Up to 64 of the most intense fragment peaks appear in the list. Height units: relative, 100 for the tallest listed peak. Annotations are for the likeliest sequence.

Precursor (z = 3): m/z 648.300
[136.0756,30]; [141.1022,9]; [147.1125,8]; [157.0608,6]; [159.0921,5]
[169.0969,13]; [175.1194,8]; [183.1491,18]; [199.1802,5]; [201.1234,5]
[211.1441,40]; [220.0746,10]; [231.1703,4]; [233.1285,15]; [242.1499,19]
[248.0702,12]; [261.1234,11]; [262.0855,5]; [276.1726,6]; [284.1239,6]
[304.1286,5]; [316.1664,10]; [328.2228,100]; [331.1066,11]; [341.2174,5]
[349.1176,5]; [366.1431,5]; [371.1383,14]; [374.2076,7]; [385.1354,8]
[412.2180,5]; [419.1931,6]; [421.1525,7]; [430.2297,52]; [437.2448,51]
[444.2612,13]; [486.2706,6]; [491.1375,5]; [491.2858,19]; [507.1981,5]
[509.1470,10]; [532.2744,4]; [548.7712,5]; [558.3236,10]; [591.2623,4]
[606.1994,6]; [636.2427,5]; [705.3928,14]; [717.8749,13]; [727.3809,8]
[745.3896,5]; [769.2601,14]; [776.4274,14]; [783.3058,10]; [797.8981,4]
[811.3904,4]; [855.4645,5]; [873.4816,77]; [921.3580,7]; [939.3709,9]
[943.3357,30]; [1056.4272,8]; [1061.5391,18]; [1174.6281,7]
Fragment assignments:
147.11  y1 +K
430.23  y4 +PGE
558.32  y5 +K
705.39  y6 +F
776.43  y7 +A
873.48  y8 +P
437.24  y8 2+
1061.54  y10 +GM
1174.63  y11 +L
717.87  y13 2+ +PY
797.90  y14 2+ +C(+57.02)
248.07  b2 +C(+57.02)S
349.12  b3 +T
509.15  b4 +C(+57.02)
606.20  b5 +P
769.26  b6 +Y
939.37  b8 +LG
412.22  y4-H2O
855.46  y8-H2O
331.11  b3-H2O
491.14  b4-H2O
921.36  b8-H2O
220.07  a2
141.10  internal PA-CO
169.10  internal PA
233.13  internal PY-CO
261.12  internal PY
262.09  internal TC(+57.02)
276.17  internal FK
284.12  internal PGE
316.17  internal PAF
374.21  internal PYL
421.15  internal C(+57.02)PY
444.26  internal PAFK
136.08  imm. Y
What it could be:
1) C(+57.02)STC(+57.02)PYLGMPAFKPGEK: high
Modified residues: carbamidomethylation on C1 and carbamidomethylation on C4
Matched intensity: 58%
From protein: Anamorsin homolog (v1g167244, A7S710)
Position in protein: 254-270
Organism: Nematostella vectensis
Precursor neutral mass: 1941.878 Da

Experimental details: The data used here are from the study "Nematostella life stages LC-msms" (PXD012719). The sample originates from Nematostella vectensis. Enzymatic digestion was performed using trypsin. Acquisition: HCD on Q Exactive.